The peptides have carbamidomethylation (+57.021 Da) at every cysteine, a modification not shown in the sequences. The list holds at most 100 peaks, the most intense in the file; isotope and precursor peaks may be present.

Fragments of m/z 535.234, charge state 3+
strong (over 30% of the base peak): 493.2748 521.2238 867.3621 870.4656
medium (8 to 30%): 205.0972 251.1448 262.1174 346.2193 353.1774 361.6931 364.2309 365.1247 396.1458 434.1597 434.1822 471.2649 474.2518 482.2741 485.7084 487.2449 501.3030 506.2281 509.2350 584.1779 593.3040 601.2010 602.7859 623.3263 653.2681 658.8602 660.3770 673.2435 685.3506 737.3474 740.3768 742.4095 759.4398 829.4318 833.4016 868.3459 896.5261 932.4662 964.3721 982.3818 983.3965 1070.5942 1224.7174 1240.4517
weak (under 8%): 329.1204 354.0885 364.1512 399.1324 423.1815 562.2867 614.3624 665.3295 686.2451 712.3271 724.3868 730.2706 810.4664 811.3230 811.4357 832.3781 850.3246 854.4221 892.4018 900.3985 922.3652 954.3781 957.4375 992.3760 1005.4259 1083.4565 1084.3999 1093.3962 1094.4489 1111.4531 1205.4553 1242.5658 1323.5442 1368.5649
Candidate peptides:
1. HLLEEDGGS(-18.01)YWCR (less likely)
Neutral mass: 1602.680 Da
Assigned peaks: 521.2238 y3, 867.3621 y7, 493.2748 b4, 251.1448 b2, 982.3818 y8, 364.2309 b3, 434.1822 y7++, 964.3721 y8-H2O, 346.2193 b3-H2O, 1240.4517 y10, 737.3474 b6, 850.3246 y7-NH3, 1093.3962 y9-H2O, 1083.4565 b10

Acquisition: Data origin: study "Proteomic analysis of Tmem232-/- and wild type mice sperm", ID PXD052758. Sampled organism(s): Mus musculus. Recorded for this sample: material: sperm from caudal epididymis; time: 8 weeks old; multiplexed genotypes: Tmem232 knockout and wild type. The digest was prepared with trypsin. Data acquired on timsTOF Pro. These are deconvoluted peaks, so an ion of higher charge, the precursor included, can appear at its 1+ m/z.